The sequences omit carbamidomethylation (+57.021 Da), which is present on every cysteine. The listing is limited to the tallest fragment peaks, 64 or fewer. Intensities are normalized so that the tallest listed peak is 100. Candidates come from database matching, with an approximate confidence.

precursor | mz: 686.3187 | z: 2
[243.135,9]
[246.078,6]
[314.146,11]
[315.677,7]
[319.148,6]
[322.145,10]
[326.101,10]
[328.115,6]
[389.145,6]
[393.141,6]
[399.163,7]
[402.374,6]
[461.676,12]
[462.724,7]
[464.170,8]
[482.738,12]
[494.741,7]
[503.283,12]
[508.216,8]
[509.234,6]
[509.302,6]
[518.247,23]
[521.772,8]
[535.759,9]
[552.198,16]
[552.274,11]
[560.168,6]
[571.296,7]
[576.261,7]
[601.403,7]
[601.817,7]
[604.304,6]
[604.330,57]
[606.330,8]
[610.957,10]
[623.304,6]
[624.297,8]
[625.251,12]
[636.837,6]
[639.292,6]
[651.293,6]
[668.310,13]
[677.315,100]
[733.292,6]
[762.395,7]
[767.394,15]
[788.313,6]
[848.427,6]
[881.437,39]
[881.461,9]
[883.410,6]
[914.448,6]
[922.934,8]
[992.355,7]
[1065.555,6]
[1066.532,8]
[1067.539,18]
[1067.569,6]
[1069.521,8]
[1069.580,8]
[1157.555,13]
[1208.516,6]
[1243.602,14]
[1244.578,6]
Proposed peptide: QSSSTNYTNELK (99%)
Modifications: none; Elemental formula: C56H90N16O24; Calculated monoisotopic mass: 1370.6314 Da; Source protein: LIM domain and actin-binding protein 1 (LIMA1, Q9UHB6); Location: 281-292; Neutral mass: 1370.623 Da; Order taken from the database: Q1-S3, S4-T5, N9-K12
Assignments: p-H2O++ 677.315, y(5)+ 604.330, y(7)+ 881.437, y(6)+ 767.394, y(8)-H2O++ 482.738, y(4)+ 503.283, y(9)+ 1069.521, b(11)-NH3+ 1208.516

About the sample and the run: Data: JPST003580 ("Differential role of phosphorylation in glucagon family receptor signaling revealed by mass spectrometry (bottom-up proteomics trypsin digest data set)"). Species sampled: Homo sapiens. Sample details: strain: FreeStyle 293-F; material: cells; treatment: biotinylated GCGR agonist; dose: 1 µM; time: 10 min. Proteolytic enzyme: trypsin.